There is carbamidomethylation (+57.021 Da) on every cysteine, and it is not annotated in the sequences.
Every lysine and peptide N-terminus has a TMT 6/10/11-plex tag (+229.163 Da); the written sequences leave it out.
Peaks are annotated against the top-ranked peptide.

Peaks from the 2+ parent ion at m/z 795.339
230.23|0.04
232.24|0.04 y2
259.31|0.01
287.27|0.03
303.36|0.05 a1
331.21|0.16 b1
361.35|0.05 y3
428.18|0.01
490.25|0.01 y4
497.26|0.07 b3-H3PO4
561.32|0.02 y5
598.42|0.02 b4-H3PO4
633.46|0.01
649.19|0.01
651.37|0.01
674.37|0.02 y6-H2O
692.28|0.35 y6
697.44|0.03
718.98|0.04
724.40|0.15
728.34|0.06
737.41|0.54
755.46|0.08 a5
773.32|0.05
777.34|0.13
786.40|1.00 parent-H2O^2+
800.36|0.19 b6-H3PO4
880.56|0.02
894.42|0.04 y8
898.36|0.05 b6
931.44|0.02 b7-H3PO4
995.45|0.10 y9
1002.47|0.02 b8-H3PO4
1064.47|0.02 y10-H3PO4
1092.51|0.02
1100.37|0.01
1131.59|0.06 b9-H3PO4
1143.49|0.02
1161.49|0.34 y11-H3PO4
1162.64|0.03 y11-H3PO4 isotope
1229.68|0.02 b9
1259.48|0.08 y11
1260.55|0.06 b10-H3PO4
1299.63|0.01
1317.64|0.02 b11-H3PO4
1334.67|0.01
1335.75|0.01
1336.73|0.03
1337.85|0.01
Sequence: TPS[+79.9663]TSDMAEEGR (high, 98%)
Modified residues: phosphorylation on S3
Formula: C57[13C]4H102N16[15N]O28PS
Calculated mass: 1588.6643 Da
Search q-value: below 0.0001
From protein: Nck-associated protein 5-like (NCKAP5L, Q9HCH0)
Protein positions: 1293-1304
Neutral mass: 1588.663 Da
Order not shown by the fragments: P2-S3, S5-D6, G11-R12

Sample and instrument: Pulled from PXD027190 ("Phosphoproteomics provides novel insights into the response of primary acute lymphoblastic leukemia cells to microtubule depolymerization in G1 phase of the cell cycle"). The sample is from Homo sapiens. The protease used was trypsin. Spectra from Orbitrap Fusion Lumos. Fragments were measured at unit resolution, so match them within 0.5 m/z.